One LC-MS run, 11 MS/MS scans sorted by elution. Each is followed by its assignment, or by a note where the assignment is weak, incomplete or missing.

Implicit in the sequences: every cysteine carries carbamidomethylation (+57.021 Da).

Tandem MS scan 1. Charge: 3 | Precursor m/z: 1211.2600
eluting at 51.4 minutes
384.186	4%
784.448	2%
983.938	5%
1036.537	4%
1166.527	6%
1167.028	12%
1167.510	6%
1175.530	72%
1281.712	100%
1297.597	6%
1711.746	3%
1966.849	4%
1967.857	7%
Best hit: DLQCTFSAGVVQLDEGLDALTMASAADEALYRAK as its M+2 isotope
Probability correct: 0.60
Not ruled out: ESLTKQSELEQEEVGDFDLFVGAYQASILAISN as its M+1 isotope (0.15)
The fragments do not clearly separate these candidates.
Fragment matches, assuming the first:
384.186	4% (?)
784.448	2% (?)
983.938	5% (?)
1036.537	4% (y9)
1166.527	6% (?)
1167.028	12% (?)
1167.510	6% (?)
1175.530	72% (?)
1281.712	100% (?)
1297.597	6% (?)
1711.746	3% (?)
1966.849	4% (?)
1967.857	7% (?)

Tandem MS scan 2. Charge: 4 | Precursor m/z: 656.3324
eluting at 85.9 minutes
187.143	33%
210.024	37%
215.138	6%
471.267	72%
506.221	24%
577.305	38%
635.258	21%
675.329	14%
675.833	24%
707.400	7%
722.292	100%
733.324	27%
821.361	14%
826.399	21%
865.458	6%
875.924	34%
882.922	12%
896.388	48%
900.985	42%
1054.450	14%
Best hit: KKDQALIAISHAHMAGGAVSEDSER as its M+1 isotope
Probability correct: 0.90
Fragment matches:
187.143	33% (?)
210.024	37% (?)
215.138	6% (?)
471.267	72% (?)
506.221	24% (y4)
577.305	38% (b17+++)
635.258	21% (y5)
675.329	14% (?)
675.833	24% (?)
707.400	7% (b13++)
722.292	100% (y6)
733.324	27% (?)
821.361	14% (y7)
826.399	21% (?)
865.458	6% (b17++)
875.924	34% (?)
882.922	12% (?)
896.388	48% (?)
900.985	42% (b18++)
1054.450	14% (?)

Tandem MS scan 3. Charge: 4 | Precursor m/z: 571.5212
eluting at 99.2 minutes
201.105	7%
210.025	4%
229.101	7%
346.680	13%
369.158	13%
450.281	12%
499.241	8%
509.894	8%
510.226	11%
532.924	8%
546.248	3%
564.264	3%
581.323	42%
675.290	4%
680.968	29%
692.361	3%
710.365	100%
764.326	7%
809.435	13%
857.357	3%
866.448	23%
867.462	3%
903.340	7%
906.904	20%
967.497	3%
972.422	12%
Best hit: KLPMVADLRDESDHENPCR as its M+1 isotope
Probability correct: 0.90
Fragment matches:
201.105	7% (?)
210.025	4% (?)
229.101	7% (?)
346.680	13% (?)
369.158	13% (?)
450.281	12% (?)
499.241	8% (?)
509.894	8% (y12+++)
510.226	11% (y12+++ 13C)
532.924	8% (?)
546.248	3% (y4)
564.264	3% (?)
581.323	42% (?)
675.290	4% (y5)
680.968	29% (y17+++)
692.361	3% (?)
710.365	100% (?)
764.326	7% (?)
809.435	13% (?)
857.357	3% (?)
866.448	23% (?)
867.462	3% (?)
903.340	7% (?)
906.904	20% (y15++)
967.497	3% (?)
972.422	12% (y16++)

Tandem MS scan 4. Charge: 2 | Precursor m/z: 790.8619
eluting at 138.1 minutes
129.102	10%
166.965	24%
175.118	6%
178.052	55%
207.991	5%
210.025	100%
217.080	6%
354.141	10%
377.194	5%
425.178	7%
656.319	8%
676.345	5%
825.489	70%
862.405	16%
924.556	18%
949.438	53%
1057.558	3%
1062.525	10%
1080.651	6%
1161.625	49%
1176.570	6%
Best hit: TDSTNLSADAVEMAR
Probability correct: 0.85
Fragment matches:
129.102	10% (?)
166.965	24% (?)
175.118	6% (y1)
178.052	55% (?)
207.991	5% (?)
210.025	100% (?)
217.080	6% (b2)
354.141	10% (?)
377.194	5% (y3)
425.178	7% (?)
656.319	8% (?)
676.345	5% (y6)
825.489	70% (?)
862.405	16% (y8)
924.556	18% (?)
949.438	53% (y9)
1057.558	3% (?)
1062.525	10% (y10)
1080.651	6% (?)
1161.625	49% (?)
1176.570	6% (y11)

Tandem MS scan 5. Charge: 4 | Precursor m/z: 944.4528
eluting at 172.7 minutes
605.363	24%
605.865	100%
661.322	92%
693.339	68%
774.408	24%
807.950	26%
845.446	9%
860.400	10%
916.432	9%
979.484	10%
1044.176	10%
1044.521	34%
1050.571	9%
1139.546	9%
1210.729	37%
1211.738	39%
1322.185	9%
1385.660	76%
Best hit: AFVAGDSNQQRGECVVLVGGWSAPEGEQAISAEAQR as its M+1 isotope
Probability correct: 0.55
Fragment matches:
605.363	24% (?)
605.865	100% (?)
661.322	92% (y6)
693.339	68% (y13++)
774.408	24% (y7)
807.950	26% (?)
845.446	9% (y8)
860.400	10% (?)
916.432	9% (b17++)
979.484	10% (?)
1044.176	10% (?)
1044.521	34% (?)
1050.571	9% (?)
1139.546	9% (?)
1210.729	37% (?)
1211.738	39% (?)
1322.185	9% (?)
1385.660	76% (y13)

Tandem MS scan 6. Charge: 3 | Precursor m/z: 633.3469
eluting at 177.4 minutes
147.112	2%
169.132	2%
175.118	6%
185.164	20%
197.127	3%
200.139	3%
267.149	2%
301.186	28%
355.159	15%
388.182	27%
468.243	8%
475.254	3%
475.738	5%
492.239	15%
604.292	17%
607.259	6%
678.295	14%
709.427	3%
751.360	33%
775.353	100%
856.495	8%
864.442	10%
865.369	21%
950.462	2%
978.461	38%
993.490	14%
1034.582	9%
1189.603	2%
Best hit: IKPEQLPVELFEEQAK
Probability correct: 0.90
Fragment matches:
147.112	2% (y1)
169.132	2% (?)
175.118	6% (?)
185.164	20% (?)
197.127	3% (?)
200.139	3% (y2-H2O)
267.149	2% (?)
301.186	28% (?)
355.159	15% (int. PEQ)
388.182	27% (?)
468.243	8% (int. PEQL)
475.254	3% (y4)
475.738	5% (?)
492.239	15% (?)
604.292	17% (y5)
607.259	6% (?)
678.295	14% (?)
709.427	3% (b6)
751.360	33% (y6)
775.353	100% (?)
856.495	8% (?)
864.442	10% (y7)
865.369	21% (?)
950.462	2% (?)
978.461	38% (?)
993.490	14% (y8)
1034.582	9% (b9)
1189.603	2% (y10)

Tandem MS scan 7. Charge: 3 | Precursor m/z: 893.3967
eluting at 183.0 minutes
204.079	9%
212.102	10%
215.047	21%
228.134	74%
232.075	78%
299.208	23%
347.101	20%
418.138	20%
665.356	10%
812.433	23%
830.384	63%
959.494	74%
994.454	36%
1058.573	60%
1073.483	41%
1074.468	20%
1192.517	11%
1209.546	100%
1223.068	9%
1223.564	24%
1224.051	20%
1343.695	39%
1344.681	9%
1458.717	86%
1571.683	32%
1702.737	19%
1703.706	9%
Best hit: ACADLSAATLMCTTPDMFDTAERK as its M+2 isotope
Probability correct: 0.75
Not ruled out: ACADLASATLMCTTPDMFDTAERK as its M+2 isotope (0.15)
The fragments do not clearly separate these candidates.
Fragment matches, assuming the first:
204.079	9% (a2)
212.102	10% (?)
215.047	21% (?)
228.134	74% (?)
232.075	78% (b2)
299.208	23% (?)
347.101	20% (int. CAD)
418.138	20% (b4)
665.356	10% (?)
812.433	23% (?)
830.384	63% (?)
959.494	74% (?)
994.454	36% (y17++)
1058.573	60% (?)
1073.483	41% (y19++)
1074.468	20% (?)
1192.517	11% (y10-NH3)
1209.546	100% (y10)
1223.068	9% (y22++)
1223.564	24% (y22++ 13C)
1224.051	20% (?)
1343.695	39% (?)
1344.681	9% (?)
1458.717	86% (?)
1571.683	32% (y13)
1702.737	19% (y14)
1703.706	9% (?)

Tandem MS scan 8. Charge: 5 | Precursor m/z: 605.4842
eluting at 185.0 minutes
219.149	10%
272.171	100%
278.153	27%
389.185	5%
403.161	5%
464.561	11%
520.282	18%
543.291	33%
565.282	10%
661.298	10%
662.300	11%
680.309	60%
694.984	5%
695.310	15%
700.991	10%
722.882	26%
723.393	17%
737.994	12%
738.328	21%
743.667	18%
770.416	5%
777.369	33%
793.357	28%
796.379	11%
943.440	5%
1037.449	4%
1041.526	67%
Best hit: WCLAHHKENFLYTHFDEICEIMK as its M+2 isotope
Probability correct: 0.55
Not ruled out: WCLAHHKENFLYTHFEDICEIMK as its M+2 isotope (0.35)
The fragments do not clearly separate these candidates.
Fragment matches, assuming the first:
219.149	10% (?)
272.171	100% (?)
278.153	27% (y2)
389.185	5% (?)
403.161	5% (int. EIC)
464.561	11% (?)
520.282	18% (y4)
543.291	33% (?)
565.282	10% (?)
661.298	10% (y10++)
662.300	11% (b10++)
680.309	60% (y5)
694.984	5% (?)
695.310	15% (?)
700.991	10% (?)
722.882	26% (?)
723.393	17% (?)
737.994	12% (?)
738.328	21% (?)
743.667	18% (b17+++)
770.416	5% (?)
777.369	33% (?)
793.357	28% (y12++)
796.379	11% (?)
943.440	5% (?)
1037.449	4% (y8)
1041.526	67% (?)

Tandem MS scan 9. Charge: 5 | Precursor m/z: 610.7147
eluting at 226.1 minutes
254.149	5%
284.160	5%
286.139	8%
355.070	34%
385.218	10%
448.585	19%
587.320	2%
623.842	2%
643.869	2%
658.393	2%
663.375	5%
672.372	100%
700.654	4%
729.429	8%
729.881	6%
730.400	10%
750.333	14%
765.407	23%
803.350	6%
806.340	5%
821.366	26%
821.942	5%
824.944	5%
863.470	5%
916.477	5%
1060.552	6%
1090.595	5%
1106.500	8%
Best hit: IATAEYDGLGDISTLADPGVVQHLIDTHK
Probability correct: 0.55
Not ruled out: IATGEYDALGDISTLADPGVVQHLIDTHK (0.30)
The fragments do not clearly separate these candidates.
Fragment matches, assuming the first:
254.149	5% (int. PGV)
284.160	5% (?)
286.139	8% (int. DGL)
355.070	34% (?)
385.218	10% (y3)
448.585	19% (y12+++)
587.320	2% (?)
623.842	2% (y11++)
643.869	2% (?)
658.393	2% (?)
663.375	5% (y12-H2O++)
672.372	100% (y12++)
700.654	4% (?)
729.429	8% (?)
729.881	6% (y13++)
730.400	10% (?)
750.333	14% (?)
765.407	23% (y14++)
803.350	6% (b8-H2O)
806.340	5% (?)
821.366	26% (b8)
821.942	5% (y15++)
824.944	5% (?)
863.470	5% (y7)
916.477	5% (?)
1060.552	6% (?)
1090.595	5% (y9)
1106.500	8% (b11)

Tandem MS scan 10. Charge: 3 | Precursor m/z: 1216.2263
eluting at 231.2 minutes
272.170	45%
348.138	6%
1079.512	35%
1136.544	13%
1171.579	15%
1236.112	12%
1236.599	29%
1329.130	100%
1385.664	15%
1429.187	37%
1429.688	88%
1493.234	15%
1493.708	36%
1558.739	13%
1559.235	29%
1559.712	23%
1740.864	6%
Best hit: MSFYMQSLGEEAIGSGQALALNRTDMCFPTYR as its M+2 isotope
Probability correct: 0.45
Not ruled out: MSFYMQSLGEEAIGSAQALALNRSDMCFPTYR as its M+2 isotope (0.40)
The fragments do not clearly separate these candidates.
Fragment matches, assuming the first:
272.170	45% (?)
348.138	6% (b3-H2O)
1079.512	35% (y19++)
1136.544	13% (?)
1171.579	15% (y21++)
1236.112	12% (y22++)
1236.599	29% (?)
1329.130	100% (y24++)
1385.664	15% (y25++)
1429.187	37% (y26++)
1429.688	88% (y26++ 13C)
1493.234	15% (y27++)
1493.708	36% (?)
1558.739	13% (y28++)
1559.235	29% (y28++ 13C)
1559.712	23% (?)
1740.864	6% (?)

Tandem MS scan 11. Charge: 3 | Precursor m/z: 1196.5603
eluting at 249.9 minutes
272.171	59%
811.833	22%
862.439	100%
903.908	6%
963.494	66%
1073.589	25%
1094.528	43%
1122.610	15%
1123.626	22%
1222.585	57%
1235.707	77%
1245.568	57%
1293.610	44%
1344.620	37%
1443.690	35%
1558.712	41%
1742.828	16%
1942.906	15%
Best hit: ISAEYAGRN(deam)NAEDDDLAFVELAQMTPQDLFSR
Probability correct: 0.25
Not ruled out: ISAEYAGRNN(deam)AEDDDLAFVELAQMTPQDLFSR (0.20); ISAEYAGRNNAEDDDLAFVELAQMTPQDLFSR as its M+1 isotope (0.05)
Fragment matches, assuming the first:
272.171	59% (?)
811.833	22% (b15++)
862.439	100% (y7)
903.908	6% (b17++)
963.494	66% (y8)
1073.589	25% (?)
1094.528	43% (y9)
1122.610	15% (?)
1123.626	22% (?)
1222.585	57% (y10)
1235.707	77% (?)
1245.568	57% (?)
1293.610	44% (y11)
1344.620	37% (?)
1443.690	35% (?)
1558.712	41% (?)
1742.828	16% (?)
1942.906	15% (?)

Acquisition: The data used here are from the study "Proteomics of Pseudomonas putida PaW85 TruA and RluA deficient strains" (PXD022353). Sampled organism(s): Pseudomonas putida KT2440. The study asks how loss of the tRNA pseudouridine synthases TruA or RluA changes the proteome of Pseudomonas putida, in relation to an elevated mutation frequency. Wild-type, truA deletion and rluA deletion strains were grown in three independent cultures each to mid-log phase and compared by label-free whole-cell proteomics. Experimental condition: strain: PaW85 (KT2440 isogenic); material: whole cells; genotype: rluA deletion; medium: M9 glucose + casamino acids; time: mid-log phase. The proteins had been digested by trypsin. Measured on LTQ Orbitrap XL.